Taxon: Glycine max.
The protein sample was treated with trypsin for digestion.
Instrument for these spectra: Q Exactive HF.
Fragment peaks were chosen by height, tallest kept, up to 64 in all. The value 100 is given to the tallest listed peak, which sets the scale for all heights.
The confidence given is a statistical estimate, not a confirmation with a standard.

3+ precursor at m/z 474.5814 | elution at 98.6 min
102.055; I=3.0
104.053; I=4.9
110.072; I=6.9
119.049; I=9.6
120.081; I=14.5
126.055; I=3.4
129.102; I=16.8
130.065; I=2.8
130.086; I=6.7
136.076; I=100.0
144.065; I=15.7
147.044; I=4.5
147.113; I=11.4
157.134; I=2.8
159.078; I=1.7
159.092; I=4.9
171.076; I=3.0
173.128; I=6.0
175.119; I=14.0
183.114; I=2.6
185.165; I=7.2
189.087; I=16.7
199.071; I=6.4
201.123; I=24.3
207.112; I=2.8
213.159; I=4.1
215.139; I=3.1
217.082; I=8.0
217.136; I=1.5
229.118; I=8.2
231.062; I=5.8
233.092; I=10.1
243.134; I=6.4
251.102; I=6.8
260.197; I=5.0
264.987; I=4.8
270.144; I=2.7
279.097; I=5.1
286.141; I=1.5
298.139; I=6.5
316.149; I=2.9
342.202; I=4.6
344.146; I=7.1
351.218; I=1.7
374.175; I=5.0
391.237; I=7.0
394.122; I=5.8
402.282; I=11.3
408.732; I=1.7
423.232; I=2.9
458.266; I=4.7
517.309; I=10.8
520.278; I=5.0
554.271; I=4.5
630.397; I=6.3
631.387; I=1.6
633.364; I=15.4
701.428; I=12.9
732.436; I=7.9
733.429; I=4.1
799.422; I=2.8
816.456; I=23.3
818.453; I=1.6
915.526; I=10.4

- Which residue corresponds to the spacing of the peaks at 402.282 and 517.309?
  The peaks are 115.027 apart, matching aspartate (D) with residue mass 115.027.

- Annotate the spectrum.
  136.076 (immonium Y) | 201.123 (internal DL-CO) | 816.456 (y7) | 175.119 (y1) | 701.428 (y6) | 402.282 (y3) | 517.309 (y4) | 915.526 (y8) | 229.118 (internal DL) | 185.165 (internal LV-CO) | 344.146 (internal DDL) | 251.102 (a2) | 630.397 (y5) | 231.062 (internal DD) | 394.122 (b3) | 279.097 (b2) | 458.266 (y8^2) | 213.159 (internal LV) | 351.218 (y6^2) | 408.732 (y7^2) | 286.141 (internal VDA)

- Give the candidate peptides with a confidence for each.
  1) YDDLVDAIDKVR (0.99)